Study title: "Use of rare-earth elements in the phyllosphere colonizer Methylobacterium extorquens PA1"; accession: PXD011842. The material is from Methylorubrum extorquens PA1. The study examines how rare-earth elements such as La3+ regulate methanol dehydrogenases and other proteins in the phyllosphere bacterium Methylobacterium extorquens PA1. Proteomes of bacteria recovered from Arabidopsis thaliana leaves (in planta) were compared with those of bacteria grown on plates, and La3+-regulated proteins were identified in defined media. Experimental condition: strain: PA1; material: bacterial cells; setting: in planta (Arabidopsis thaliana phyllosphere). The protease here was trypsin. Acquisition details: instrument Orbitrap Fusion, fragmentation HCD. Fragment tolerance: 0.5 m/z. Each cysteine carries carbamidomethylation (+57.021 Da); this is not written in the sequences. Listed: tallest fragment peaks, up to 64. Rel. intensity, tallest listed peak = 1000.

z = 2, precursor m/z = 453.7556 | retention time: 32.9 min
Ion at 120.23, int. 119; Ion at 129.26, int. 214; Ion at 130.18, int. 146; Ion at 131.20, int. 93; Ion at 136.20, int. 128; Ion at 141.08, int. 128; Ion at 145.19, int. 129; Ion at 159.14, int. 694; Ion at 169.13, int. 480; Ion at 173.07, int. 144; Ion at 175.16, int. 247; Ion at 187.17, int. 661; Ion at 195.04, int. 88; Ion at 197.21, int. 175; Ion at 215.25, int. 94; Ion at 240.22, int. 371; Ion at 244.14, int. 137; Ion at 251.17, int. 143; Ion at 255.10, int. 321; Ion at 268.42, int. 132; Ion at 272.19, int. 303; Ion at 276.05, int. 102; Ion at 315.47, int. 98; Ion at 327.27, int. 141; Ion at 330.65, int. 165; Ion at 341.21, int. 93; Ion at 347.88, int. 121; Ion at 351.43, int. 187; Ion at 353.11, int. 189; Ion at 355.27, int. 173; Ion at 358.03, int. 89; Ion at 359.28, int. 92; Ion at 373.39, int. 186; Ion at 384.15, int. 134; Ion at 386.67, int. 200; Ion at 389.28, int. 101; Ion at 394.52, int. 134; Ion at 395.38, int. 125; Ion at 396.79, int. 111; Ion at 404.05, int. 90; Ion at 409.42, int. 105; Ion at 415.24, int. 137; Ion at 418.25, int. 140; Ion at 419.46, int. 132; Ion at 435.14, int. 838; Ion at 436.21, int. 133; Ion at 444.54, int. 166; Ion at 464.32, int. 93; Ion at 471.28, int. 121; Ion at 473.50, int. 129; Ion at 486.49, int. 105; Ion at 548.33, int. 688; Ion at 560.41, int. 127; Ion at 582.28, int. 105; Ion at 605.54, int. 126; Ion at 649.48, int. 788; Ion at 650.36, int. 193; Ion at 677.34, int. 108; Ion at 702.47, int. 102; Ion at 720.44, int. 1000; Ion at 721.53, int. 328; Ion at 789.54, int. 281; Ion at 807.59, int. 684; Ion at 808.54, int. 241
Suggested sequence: VSATLYPR 0.99
Molecular formula: C41H67N11O12
Calculated mass: 905.4971 Da
Share of listed intensity explained: 57%
Bonds covered: 7 of 7
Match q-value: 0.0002
Neutral mass: 905.497 Da
Annotation: 175.16: y1 | 272.19: y2 | 435.14: y3 | 548.33: y4 | 649.48: y5 | 720.44: y6 | 807.59: y7 | 187.17: b2 | 359.28: b4 | 418.25: y3-NH3 | 702.47: y6-H2O | 169.13: b2-H2O | 240.22: b3-H2O | 341.21: b4-H2O | 159.14: a2 | 136.20: immonium Y | 436.21: y3 iso1 | 650.36: y5 iso1 | 721.53: y6 iso1 | 808.54: y7 iso1